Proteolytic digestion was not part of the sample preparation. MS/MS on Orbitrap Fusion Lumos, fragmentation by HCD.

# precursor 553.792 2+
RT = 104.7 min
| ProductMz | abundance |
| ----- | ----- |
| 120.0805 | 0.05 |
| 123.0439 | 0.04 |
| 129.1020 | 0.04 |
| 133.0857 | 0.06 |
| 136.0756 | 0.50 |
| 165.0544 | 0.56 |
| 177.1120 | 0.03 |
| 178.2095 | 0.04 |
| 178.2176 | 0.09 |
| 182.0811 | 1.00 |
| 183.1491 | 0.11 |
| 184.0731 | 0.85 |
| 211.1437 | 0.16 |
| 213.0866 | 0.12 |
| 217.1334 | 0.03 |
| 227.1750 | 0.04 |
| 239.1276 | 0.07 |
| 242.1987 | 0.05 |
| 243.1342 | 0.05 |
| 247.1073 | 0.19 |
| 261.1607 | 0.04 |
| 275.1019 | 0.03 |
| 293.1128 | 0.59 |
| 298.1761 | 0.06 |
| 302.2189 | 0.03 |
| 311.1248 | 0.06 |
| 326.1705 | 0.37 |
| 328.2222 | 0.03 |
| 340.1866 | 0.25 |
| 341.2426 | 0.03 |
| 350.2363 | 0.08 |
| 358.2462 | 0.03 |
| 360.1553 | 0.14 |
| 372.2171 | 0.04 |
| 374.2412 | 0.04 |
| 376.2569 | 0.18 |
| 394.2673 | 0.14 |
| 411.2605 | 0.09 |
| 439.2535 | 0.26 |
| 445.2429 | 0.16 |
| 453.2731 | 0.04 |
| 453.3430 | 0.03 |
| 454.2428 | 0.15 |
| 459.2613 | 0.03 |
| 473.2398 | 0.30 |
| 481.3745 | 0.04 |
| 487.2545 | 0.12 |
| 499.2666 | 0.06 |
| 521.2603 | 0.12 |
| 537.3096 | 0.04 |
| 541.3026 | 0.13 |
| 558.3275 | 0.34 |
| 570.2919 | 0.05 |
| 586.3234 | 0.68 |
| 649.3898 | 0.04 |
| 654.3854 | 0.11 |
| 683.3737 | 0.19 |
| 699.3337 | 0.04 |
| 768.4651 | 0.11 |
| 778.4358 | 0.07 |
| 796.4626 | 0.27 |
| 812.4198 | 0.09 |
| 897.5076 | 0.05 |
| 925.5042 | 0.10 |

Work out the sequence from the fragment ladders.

Precursor: m/z 553.792; charge: 2+; neutral mass: 1105.569 Da.

We read the y series from the C-terminus, starting from water plus a proton (19.018):
y1 182.0811: +163.0633 = Y
y2 311.1248: +129.0437 = E
y4 521.2603: +210.1355 = a gap consistent with L/I + P
Delta (MH+ - last y): 585.32 = an unassigned stretch

b ladder from the N-terminus, baseline proton = 1.007:
b? 360.1553: +359.1480 = an unassigned stretch
b? 473.2398: +113.0845 = L/I
b? 586.3234: +113.0836 = L/I
b? 683.3737: +97.0503 = P
b? 796.4626: +113.0889 = L/I
b? 925.5042: +129.0416 = E
Delta (MH+ - H2O - last b): 163.06 = Y

That gives [359.1480]LLPLEY; these steps do not settle the rest. Each L may be isoleucine.

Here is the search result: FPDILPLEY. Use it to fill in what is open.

359.1480: FPD, 359.148 by calculation
The whole peptide comes to 1105.570 Da, against 1105.569 measured.

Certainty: 99%
Ions assigned: 120.0805: F immonium, 136.0756: Y immonium, 182.0811: y1, 183.1491: internal LP-CO, 211.1437: internal LP, 213.0866: internal PD, 217.1334: a2, 227.1750: internal IL, 243.1342: internal LE, 293.1128: y2-H2O, 311.1248: y2, 326.1705: internal PDI, 340.1866: internal PLE, 360.1553: b3, 439.2535: internal PDIL, 445.2429: a4, 453.2731: internal LPLE, 473.2398: b4, 521.2603: y4, 558.3275: a5, 586.3234: b5, 649.3898: internal PDILPL, 683.3737: b6, 768.4651: a7, 796.4626: b7, 897.5076: a8, 925.5042: b8